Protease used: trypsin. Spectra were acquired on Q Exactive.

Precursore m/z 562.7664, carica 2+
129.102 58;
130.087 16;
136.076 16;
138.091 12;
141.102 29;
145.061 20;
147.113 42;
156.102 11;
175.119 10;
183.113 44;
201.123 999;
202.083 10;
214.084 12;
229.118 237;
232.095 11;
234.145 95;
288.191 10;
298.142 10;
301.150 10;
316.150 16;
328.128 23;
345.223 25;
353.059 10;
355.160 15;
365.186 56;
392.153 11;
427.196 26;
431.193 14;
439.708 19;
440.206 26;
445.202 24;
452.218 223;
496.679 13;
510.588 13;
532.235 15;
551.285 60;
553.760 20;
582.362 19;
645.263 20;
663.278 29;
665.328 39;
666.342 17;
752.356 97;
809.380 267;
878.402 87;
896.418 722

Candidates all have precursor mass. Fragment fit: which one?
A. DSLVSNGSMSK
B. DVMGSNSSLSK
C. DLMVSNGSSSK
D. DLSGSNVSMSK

Candidate D, DLSGSNVSMSK. Matched b and y ions per candidate: 6 for A, 2 for B, 4 for C and 11 for D.

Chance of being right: 99%
Fragment matches: y1-H2O = 129.102, y1-NH3 = 130.087, SG internal = 145.061, y1 = 147.113, a2 = 201.123, SN internal = 202.083, SGS-H2O internal = 214.084, b2 = 229.118, SGS internal = 232.095, y2 = 234.145, b3-H2O = 298.142, SNV internal = 301.150, b3 = 316.150, b4-H2O = 355.160, y3 = 365.186, y9-H2O^2 = 439.708, y4 = 452.218, y5 = 551.285, parent-H2O^2 = 553.760, y6 = 665.328, y7 = 752.356, y8 = 809.380, y9-H2O = 878.402, y9 = 896.418